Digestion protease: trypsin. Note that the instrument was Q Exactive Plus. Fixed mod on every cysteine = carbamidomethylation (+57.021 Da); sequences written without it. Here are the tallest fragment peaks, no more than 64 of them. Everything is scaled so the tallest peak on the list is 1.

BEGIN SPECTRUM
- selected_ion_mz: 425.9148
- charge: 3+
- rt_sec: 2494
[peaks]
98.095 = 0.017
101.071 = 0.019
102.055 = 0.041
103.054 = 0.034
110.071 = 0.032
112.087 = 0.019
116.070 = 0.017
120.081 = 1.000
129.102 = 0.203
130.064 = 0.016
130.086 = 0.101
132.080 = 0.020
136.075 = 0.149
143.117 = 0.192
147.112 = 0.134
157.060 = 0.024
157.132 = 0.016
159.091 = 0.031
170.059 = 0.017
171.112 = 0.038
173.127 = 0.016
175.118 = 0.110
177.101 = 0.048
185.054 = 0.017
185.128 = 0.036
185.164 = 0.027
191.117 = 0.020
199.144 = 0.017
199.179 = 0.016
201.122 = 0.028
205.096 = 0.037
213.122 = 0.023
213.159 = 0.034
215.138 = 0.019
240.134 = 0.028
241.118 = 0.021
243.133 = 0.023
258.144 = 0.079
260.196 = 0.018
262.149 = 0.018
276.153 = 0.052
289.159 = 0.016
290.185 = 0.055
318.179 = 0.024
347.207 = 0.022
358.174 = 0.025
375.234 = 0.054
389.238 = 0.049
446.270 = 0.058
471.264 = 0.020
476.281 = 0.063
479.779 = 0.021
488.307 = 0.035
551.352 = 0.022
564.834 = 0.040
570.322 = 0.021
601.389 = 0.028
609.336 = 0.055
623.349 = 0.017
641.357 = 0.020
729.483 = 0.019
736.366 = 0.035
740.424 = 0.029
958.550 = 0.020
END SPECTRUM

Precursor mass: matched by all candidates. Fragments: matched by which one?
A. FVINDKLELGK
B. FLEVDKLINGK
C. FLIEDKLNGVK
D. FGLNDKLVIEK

Candidate D, FGLNDKLVIEK. Matched fragment ions of the b and y series: 2 for A, 5 for B, 2 for C and 11 for D.

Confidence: 0.99
Assignments:
102.06,immonium E
120.08,immonium F
129.10,y1-H2O
130.09,y1-NH3
143.12,int. GL-CO
147.11,y1
171.11,int. GL
177.10,a2
185.16,int. LV-CO
205.10,b2
213.16,int. LV
215.14,int. IE-CO
243.13,int. IE
258.14,y2-H2O
276.15,y2
290.19,a3
318.18,b3
389.24,y3
471.26,y8-NH3^2+
479.78,y8^2+
488.31,y4
564.83,y10^2+
601.39,y5
729.48,y6
958.55,y8